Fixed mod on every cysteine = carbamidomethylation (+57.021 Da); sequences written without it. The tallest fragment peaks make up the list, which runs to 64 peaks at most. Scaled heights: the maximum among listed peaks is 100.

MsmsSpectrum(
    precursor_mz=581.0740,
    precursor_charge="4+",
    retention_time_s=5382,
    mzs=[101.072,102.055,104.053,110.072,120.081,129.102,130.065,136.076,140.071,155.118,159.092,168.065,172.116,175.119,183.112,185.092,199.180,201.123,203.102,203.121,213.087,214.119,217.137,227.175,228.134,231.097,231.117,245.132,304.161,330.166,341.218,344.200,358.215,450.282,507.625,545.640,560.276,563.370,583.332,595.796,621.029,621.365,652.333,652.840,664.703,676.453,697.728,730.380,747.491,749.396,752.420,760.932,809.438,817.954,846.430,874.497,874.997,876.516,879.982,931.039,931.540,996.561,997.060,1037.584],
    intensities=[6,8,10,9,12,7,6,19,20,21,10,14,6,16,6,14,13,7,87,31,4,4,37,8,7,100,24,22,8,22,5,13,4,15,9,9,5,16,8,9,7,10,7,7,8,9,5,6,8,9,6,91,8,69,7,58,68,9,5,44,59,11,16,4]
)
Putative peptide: TEVMLLNPYRVEEALLFKR (confidence 99%)
Modified residues: none; Chemical formula: C106H173N27O29S; Monoisotopic mass: 2320.2613 Da; Precursor error: +2.4 ppm; Bonds covered: 11 of 18; Protein's organism: Homo sapiens; Neutral mass: 2320.267 Da
Ions assigned: {"y1": 175.119, "y3": 450.282, "y4": 563.370, "y5": 676.453, "y6": 747.491, "y12²⁺": 760.932, "y12³⁺": 507.625, "y13²⁺": 817.954, "y13³⁺": 545.640, "y14²⁺": 874.497, "y14³⁺": 583.332, "y15²⁺": 931.039, "y15³⁺": 621.029, "y16²⁺": 996.561, "y16³⁺": 664.703, "y17³⁺": 697.728, "b2": 231.097, "b3": 330.166, "y12-NH3²⁺": 752.420, "y13-NH3²⁺": 809.438, "y17-NH3²⁺": 1037.584, "b2-H2O": 213.087, "a2": 203.102, "int. LL-CO": 199.180, "int. VM-CO": 203.121, "int. ML-CO": 217.137, "int. LL": 227.175, "int. LN": 228.134, "int. VM": 231.117, "int. ML": 245.132, "int. LLN": 341.218, "int. VML": 344.200, "int. MLL": 358.215, "imm E": 102.055, "imm M": 104.053, "imm F": 120.081, "imm Y": 136.076, "y15³⁺ M+1": 621.365, "y14²⁺ M+1": 874.997, "y15²⁺ M+1": 931.540, "y16²⁺ M+1": 997.060}

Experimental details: Organism: Homo sapiens. Recorded for this sample: extract: whole proteome; method: triplex SILAC (light/medium/heavy), basic reversed-phase fractionation, Q Exactive; silac mix: light DMSO, medium lenalidomide 1 uM, heavy lenalidomide 10 uM; fraction: 02. Proteolysis was carried out with trypsin. Ions fragmented via HCD.